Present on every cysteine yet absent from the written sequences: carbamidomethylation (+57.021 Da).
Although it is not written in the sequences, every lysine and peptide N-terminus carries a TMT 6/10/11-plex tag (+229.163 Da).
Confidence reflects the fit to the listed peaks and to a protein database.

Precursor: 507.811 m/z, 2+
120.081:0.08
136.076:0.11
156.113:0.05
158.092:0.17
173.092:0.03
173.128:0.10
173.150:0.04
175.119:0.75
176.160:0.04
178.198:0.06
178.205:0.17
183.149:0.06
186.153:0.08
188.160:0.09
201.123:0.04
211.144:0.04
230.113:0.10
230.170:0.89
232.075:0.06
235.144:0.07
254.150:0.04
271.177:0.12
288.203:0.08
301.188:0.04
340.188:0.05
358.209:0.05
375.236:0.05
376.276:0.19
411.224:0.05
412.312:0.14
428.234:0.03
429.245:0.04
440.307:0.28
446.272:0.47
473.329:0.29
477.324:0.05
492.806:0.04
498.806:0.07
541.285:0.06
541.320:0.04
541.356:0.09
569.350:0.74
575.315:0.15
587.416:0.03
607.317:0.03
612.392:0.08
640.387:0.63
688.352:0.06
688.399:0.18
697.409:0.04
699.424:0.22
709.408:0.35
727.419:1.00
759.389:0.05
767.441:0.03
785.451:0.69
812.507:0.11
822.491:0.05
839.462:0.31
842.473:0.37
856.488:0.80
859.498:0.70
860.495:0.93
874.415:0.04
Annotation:
* 727.419 = b5
* 230.170 = whole tag
* 175.119 = y1
* 569.350 = b3
* 640.387 = b4
* 446.272 = y4
* 709.408 = b5-H2O
* 440.307 = b2
* 699.424 = a5
* 688.399 = y6
* 158.092 = y1-NH3
* 575.315 = y5
* 412.312 = a2
* 271.177 = y2-NH3
* 173.128 = internal SI-CO
* 541.356 = a3
* 288.203 = y2
* 612.392 = a4
* 498.806 = precursor-H2O^2
* 822.491 = b6-H2O
* 358.209 = y3-NH3
* 375.236 = y3
* 429.245 = y4-NH3
* 201.123 = internal SI
Best hit: PIEASIR (99%)
Bonds covered: 6 of 6 | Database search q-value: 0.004

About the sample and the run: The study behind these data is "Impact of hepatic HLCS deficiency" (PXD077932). Organism(s): Mus musculus. Sample conditions: run type: fraction series; material: liver; genotype: Hlcs floxed; time: 24 h fasted; tmt mix: eGFP-injected control and iCre-injected Hlcs liver knockout; fraction: 15. The digesting enzyme was trypsin. Fragmentation was carried out by HCD, with Orbitrap Fusion Lumos as the instrument.